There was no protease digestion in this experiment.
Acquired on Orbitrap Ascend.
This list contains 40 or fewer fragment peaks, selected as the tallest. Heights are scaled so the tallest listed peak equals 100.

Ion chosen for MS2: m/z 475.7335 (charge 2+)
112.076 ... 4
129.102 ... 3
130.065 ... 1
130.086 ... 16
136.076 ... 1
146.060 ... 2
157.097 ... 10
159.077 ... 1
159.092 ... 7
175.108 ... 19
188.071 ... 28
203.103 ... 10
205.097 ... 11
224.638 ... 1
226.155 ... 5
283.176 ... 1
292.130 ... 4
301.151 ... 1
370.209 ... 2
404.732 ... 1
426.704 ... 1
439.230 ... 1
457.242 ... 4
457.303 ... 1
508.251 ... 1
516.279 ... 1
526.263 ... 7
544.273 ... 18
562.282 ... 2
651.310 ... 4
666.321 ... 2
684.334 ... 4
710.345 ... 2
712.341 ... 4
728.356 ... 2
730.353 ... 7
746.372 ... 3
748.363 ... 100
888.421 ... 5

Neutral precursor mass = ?
Evaluating 2 × (m/z − 1.00728) gives 949.452 Da.

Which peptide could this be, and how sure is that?
TTPKGSSSW, 99%

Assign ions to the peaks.
159.092 is Imm-W | 175.108 is a2 | 203.103 is b2 | 205.097 is y1 | 226.155 is internal-PK | 283.176 is internal-PKG | 292.130 is y2 | 370.209 is internal-PKGS | 457.242 is internal-PKGSS | 544.273 is internal-PKGSSS | 651.310 is y6 | 728.356 is b8-18 | 730.353 is y7-18 | 746.372 is b8 | 748.363 is y7

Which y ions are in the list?
y1, y2, y6 and y7.

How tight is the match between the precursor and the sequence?
Error in ppm: +2.0 (calculated m/z 475.7325).

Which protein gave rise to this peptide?
Cyclin-G-associated kinase (GAK, O14976), residues 1111 to 1119.